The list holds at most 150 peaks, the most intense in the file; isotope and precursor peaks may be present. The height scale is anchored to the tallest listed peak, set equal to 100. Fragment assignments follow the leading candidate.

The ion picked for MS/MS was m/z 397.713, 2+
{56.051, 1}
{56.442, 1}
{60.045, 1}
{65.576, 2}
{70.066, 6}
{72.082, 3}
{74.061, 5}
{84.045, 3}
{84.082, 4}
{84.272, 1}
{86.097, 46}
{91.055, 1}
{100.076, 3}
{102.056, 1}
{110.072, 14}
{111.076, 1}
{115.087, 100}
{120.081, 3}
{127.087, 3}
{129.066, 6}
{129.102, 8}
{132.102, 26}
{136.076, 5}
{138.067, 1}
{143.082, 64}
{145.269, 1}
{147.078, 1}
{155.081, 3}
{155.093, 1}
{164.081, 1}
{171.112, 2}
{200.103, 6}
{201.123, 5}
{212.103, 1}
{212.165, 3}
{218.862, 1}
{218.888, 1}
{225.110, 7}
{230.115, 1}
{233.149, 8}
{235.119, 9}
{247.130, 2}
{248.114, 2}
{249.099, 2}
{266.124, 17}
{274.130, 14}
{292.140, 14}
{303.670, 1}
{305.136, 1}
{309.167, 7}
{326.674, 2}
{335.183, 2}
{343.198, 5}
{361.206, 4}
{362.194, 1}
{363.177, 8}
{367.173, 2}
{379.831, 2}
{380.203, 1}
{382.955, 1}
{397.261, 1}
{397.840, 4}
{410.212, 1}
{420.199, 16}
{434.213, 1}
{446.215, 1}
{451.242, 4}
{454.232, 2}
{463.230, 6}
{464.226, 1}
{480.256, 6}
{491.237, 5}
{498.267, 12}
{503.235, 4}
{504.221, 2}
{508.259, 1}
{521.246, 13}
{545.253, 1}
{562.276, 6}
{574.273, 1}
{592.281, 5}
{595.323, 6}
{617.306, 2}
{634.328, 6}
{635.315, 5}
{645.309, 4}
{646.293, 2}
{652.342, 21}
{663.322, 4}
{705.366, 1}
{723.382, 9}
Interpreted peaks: 132.102 is y1; 233.149 is y2; 361.206 is y3; 498.267 is y4; 595.323 is y5; 652.342 is y6; 326.674 is y6^2; 723.382 is y7; 362.194 is y7^2; 143.082 is b2; 200.103 is b3; 434.213 is b5; 562.276 is b6; 663.322 is b7; 343.198 is y3-H2O; 480.256 is y4-H2O; 634.328 is y6-H2O; 635.315 is y6-NH3; 705.366 is y7-H2O; 545.253 is b6-NH3; 645.309 is b7-H2O; 646.293 is b7-NH3; 115.087 is a2; 127.087 is int GP-CO; 129.066 is int AG; 155.081 is int GP; 212.103 is int QT-H2O; 230.115 is int QT; 235.119 is int PH; 266.124 is int HQ; 292.140 is int GPH; 363.177 is int PHQ; 367.173 is int HQT; 420.199 is int GPHQ; 464.226 is int PHQT; 70.066 is immonium P; 74.061 is immonium T; 84.045 is immonium Q-NH3; 86.097 is immonium L/I; 110.072 is immonium H; 111.076 is immonium H isotope
Putative peptide: AAGPHQTL
Posterior probability: 99%
Modifications: none
Elemental formula: C34H55N11O11
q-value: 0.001
From protein: Zinc finger and SCAN domain-containing protein 18 (ZSCAN18, Q8TBC5)
Protein positions: 60-67
Protein's organism: Homo sapiens
Neutral mass: 793.411 Da

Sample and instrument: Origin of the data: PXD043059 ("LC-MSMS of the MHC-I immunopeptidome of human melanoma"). Sample: Homo sapiens. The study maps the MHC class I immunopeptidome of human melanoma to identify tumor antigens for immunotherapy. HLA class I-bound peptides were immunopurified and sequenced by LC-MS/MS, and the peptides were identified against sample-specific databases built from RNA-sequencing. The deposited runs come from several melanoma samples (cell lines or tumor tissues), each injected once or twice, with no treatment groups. Conditions of this sample: extract: MHC class I immunoprecipitated peptides. No protease step here; the peptides were measured undigested. These spectra were measured on orbitrap.